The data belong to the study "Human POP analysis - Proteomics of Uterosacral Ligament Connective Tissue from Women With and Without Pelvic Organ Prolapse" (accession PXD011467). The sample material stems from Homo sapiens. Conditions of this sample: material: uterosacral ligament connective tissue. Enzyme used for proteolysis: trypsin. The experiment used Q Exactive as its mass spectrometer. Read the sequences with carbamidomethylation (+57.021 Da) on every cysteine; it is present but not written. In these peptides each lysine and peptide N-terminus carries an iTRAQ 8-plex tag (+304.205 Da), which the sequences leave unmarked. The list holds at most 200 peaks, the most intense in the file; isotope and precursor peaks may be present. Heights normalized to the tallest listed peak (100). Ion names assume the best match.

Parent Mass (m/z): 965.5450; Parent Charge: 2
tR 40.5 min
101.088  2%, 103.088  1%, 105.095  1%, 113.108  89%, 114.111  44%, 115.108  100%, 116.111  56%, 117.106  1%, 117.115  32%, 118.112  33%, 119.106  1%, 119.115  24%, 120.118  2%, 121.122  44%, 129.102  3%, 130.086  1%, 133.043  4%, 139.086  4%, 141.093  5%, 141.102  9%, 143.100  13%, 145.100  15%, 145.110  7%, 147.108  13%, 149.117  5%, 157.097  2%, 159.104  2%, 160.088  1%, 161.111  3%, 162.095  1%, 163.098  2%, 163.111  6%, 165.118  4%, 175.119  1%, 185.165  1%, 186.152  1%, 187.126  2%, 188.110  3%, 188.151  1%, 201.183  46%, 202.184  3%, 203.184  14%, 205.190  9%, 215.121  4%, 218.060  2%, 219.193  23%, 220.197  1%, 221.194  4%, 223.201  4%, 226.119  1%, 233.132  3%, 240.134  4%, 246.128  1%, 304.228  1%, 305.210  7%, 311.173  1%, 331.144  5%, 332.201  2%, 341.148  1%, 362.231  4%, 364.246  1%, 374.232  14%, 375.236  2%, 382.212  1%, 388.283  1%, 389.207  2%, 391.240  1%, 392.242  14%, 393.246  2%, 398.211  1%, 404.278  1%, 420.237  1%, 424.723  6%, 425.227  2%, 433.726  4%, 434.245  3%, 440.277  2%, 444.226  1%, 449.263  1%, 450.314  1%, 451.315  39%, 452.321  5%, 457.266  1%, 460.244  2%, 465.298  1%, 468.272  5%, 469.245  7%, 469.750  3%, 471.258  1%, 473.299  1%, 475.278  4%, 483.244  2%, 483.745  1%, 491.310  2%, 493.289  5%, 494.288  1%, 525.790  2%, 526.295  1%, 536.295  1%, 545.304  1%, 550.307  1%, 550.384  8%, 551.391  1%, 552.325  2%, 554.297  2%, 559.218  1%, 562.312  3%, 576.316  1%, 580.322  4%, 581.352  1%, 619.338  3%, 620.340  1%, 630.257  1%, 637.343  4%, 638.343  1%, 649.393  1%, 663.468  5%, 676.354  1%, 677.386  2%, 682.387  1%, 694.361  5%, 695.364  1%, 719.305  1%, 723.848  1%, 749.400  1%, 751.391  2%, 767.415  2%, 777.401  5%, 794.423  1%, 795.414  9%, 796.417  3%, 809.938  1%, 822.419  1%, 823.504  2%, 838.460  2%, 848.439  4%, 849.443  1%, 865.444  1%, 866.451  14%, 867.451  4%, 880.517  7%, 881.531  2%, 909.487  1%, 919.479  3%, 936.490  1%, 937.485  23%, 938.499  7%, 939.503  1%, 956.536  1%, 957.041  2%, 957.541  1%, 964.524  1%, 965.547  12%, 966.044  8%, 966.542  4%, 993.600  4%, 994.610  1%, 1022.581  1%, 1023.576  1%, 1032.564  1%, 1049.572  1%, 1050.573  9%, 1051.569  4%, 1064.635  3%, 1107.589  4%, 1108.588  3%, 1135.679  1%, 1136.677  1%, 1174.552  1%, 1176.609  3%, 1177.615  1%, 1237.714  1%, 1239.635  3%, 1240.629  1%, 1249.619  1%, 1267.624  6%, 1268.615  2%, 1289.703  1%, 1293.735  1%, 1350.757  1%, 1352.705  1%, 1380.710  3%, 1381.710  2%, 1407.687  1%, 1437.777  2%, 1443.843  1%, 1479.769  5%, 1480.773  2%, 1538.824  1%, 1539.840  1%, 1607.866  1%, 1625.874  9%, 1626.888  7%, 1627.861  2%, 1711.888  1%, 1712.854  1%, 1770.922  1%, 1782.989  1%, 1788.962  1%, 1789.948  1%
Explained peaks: 451.315 y1; 550.384 y2; 663.468 y3; 823.504 y4; 880.517 y5; 993.600 y6; 1064.635 y7; 1135.679 y8; 1293.735 y10; 1350.757 y11; 1538.824 y13; 392.242 b1; 493.289 b2; 580.322 b3; 637.343 b4; 694.361 b5; 795.414 b6; 866.451 b7; 937.485 b8; 1050.573 b9; 1107.589 b10; 1267.624 b11; 1380.710 b12; 1479.769 b13; 475.278 b2-H2O; 562.312 b3-H2O; 619.338 b4-H2O; 676.354 b5-H2O; 777.401 b6-H2O; 848.439 b7-H2O; 919.479 b8-H2O; 1032.564 b9-H2O; 1249.619 b11-H2O; 364.246 a1; 465.298 a2; 552.325 a3; 767.415 a6; 909.487 a8; 1352.705 a12; 956.536 precursor-H2O^2; 957.041 precursor-NH3^2; 965.547 precursor^2; 331.144 internal LGC; 444.226 internal LGCL; 133.043 immonium C(cam); 305.210 cleaved tag; 113.108 reporter ion; 114.111 reporter ion; 115.108 reporter ion; 116.111 reporter ion; 117.106 reporter ion; 117.115 reporter ion; 118.112 reporter ion; 119.106 reporter ion; 119.115 reporter ion; 120.118 reporter ion; 121.122 reporter ion; 393.246 b1 iso1; 452.321 y1 iso1; 494.288 b2 iso1; 551.391 y2 iso1; 620.340 b4-H2O iso1; 638.343 b4 iso1; 695.364 b5 iso1; 796.417 b6 iso1; 849.443 b7-H2O iso1; 867.451 b7 iso1; 957.541 precursor-NH3^2 iso1; 966.044 precursor^2 iso1; 966.542 precursor^2 iso2; 994.610 y6 iso1; 1051.569 b9 iso1; 1108.588 b10 iso1; 1136.677 y8 iso1; 1381.710 b12 iso1; 1480.773 b13 iso1; 1539.840 y13 iso1
Proposed peptides: {"STSGGTAALGCLVK": "high"}
Precursor error: -3.1 ppm; Bonds covered: 13 of 13; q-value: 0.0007